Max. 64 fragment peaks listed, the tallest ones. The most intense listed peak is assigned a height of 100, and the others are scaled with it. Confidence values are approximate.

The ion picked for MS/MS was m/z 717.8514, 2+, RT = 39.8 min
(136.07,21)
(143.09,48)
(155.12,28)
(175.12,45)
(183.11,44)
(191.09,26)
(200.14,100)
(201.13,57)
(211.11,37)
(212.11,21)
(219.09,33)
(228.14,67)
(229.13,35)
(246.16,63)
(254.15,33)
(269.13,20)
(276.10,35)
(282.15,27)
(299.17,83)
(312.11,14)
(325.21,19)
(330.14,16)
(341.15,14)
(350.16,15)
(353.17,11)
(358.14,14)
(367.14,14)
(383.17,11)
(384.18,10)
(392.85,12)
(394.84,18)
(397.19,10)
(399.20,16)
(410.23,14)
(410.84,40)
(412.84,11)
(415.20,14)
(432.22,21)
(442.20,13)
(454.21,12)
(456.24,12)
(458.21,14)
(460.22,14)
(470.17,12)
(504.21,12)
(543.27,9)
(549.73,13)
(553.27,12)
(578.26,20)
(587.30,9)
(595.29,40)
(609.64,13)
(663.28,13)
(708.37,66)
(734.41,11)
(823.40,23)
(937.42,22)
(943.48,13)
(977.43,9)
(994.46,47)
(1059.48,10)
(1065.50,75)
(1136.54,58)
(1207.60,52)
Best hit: NLAAAGNDIYGEAR
Match probability: 99%
Calculated monoisotopic mass: 1433.6899 Da | Precursor error: -1.2 ppm | Cleavages seen: 10 of 13 | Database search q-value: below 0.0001 | Protein match: SAM-dependent methyltransferases (Cgl1454, Q8NQI0) | Location: 55-68 | Protein's organism: Corynebacterium glutamicum | Stretches of unproven order: N1-L2, G6-N7, G11-E12
Fragment matches:
(136.07,21) [?]
(143.09,48) [?]
(155.12,28) [?]
(175.12,45) [y1]
(183.11,44) [?]
(191.09,26) [?]
(200.14,100) [a2]
(201.13,57) [?]
(211.11,37) [b2-NH3]
(212.11,21) [?]
(219.09,33) [?]
(228.14,67) [b2]
(229.13,35) [y2-NH3]
(246.16,63) [y2]
(254.15,33) [?]
(269.13,20) [?]
(276.10,35) [?]
(282.15,27) [b3-NH3]
(299.17,83) [b3]
(312.11,14) [?]
(325.21,19) [?]
(330.14,16) [?]
(341.15,14) [?]
(350.16,15) [?]
(353.17,11) [?]
(358.14,14) [int AGND]
(367.14,14) [?]
(383.17,11) [?]
(384.18,10) [?]
(392.85,12) [?]
(394.84,18) [?]
(397.19,10) [?]
(399.20,16) [?]
(410.23,14) [?]
(410.84,40) [?]
(412.84,11) [?]
(415.20,14) [y4-NH3]
(432.22,21) [y4]
(442.20,13) [?]
(454.21,12) [?]
(456.24,12) [?]
(458.21,14) [?]
(460.22,14) [y8-H2O²⁺]
(470.17,12) [?]
(504.21,12) [?]
(543.27,9) [?]
(549.73,13) [?]
(553.27,12) [?]
(578.26,20) [y5-NH3]
(587.30,9) [?]
(595.29,40) [y5]
(609.64,13) [?]
(663.28,13) [?]
(708.37,66) [y6]
(734.41,11) [?]
(823.40,23) [y7]
(937.42,22) [?]
(943.48,13) [?]
(977.43,9) [y9-NH3]
(994.46,47) [y9]
(1059.48,10) [?]
(1065.50,75) [y10]
(1136.54,58) [y11]
(1207.60,52) [y12]

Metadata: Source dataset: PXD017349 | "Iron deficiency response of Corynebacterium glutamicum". The sample under study is from Corynebacterium glutamicum ATCC 13032. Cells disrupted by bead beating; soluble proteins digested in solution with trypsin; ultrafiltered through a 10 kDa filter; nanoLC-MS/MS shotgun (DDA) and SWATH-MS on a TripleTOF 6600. The sample: strain: ATCC 13032; genotype: wild type; material: cells; medium: glucose minimal medium; time: late exponential phase; treatment: regular iron; dose: 36 µM iron. Protein digestion was performed with trypsin. What were the spectra measured on? TripleTOF 6600.